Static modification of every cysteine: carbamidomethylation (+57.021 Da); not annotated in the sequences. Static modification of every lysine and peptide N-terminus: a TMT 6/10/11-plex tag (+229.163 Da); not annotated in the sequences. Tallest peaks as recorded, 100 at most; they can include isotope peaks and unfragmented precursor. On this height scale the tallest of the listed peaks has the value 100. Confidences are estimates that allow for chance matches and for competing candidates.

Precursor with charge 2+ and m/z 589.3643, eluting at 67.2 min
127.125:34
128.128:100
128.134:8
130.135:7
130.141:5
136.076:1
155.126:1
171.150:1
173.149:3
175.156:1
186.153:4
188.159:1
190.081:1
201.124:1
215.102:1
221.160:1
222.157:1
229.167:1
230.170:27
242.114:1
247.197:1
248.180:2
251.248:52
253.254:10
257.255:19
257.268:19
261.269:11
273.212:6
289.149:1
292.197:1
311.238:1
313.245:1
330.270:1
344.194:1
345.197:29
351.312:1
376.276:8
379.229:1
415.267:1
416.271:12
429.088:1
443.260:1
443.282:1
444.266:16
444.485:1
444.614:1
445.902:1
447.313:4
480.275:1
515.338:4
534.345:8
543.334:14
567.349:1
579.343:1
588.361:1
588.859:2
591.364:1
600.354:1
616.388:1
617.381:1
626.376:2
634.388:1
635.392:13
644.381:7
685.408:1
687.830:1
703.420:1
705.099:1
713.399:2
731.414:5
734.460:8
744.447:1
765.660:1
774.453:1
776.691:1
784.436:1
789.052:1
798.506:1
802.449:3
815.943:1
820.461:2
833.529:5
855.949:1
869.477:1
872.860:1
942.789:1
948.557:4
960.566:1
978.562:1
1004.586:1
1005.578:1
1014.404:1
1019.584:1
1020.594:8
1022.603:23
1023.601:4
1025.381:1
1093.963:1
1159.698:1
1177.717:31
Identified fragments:
| m/z | ion |
|---|---|
| 376.276 | y1 +K |
| 447.313 | y2 +A |
| 534.345 | y3 +S |
| 635.392 | y4 +T |
| 734.460 | y5 +V |
| 833.529 | y6 +V |
| 345.197 | b1 +D |
| 444.266 | b2 +V |
| 543.334 | b3 +V |
| 644.381 | b4 +T |
| 731.414 | b5 +S |
| 802.449 | b6 +A |
| 617.381 | y4-H2O |
| 626.376 | b4-H2O |
| 713.399 | b5-H2O |
| 784.436 | b6-H2O |
| 416.271 | a2 |
| 515.338 | a3 |
| 616.388 | a4 |
| 703.420 | a5 |
| 774.453 | a6 |
| 1177.717 | p |
| 230.170 | cleaved tag |
| 127.125 | tag reporter |
| 128.128 | tag reporter |
| 128.134 | tag reporter |
| 130.135 | tag reporter |
| 130.141 | tag reporter |
Plausible peptides:
  DVVTSAK | 99%
PTMs: only the fixed ones
Molecular formula: C46[13C]8H94N10[15N]2O16
Monoisotopic mass: 1176.7120 Da
Error: +1.8 ppm
Backbone bonds with an ion: 6 of 6
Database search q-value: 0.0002
Observed mass: 1176.714 Da
Stretches of unproven order: none

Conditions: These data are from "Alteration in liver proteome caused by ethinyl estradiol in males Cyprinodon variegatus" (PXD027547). Biological source: Cyprinodon variegatus. Sample details: run type: fraction series; material: liver; sex: male; TMT mix: 5 ethinyl estradiol 100 ng/L pools and 5 solvent control (DMSO) pools; time: 7 days exposure. The protein sample was treated with trypsin for digestion. The peptides were measured on LTQ Orbitrap Elite.